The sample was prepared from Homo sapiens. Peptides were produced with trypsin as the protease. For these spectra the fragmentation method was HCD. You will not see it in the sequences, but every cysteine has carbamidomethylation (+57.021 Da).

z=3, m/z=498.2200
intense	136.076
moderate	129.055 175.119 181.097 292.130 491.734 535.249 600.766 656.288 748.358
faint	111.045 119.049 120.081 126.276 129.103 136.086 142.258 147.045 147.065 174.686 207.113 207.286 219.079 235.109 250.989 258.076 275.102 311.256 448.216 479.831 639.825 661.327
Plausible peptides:
  YQMSSFSNKEDR via the M+1 peak - probable, 90%
Mods: none; Molecular formula: C62H94N18O23S; Cleavages seen: 7 of 11; Protein: Coiled-coil domain-containing protein 18 (CCDC18, Q5T9S5); Neutral mass: 1491.638 Da (M+1 peak); Order not fixed by the main ion series: Y1-Q2, N8-D11
Peaks accounted for: 120.081 -> immonium F, 136.076 -> immonium Y, 175.119 -> y1, 207.113 -> SF-CO internal, 219.079 -> MS internal, 235.109 -> SF internal, 275.102 -> b2-NH3, 292.130 -> b2, 448.216 -> y7 2+, 491.734 -> y8 2+, 535.249 -> y9 2+, 600.766 -> y10 2+, 656.288 -> y11-NH3 2+, 661.327 -> y5, 748.358 -> y6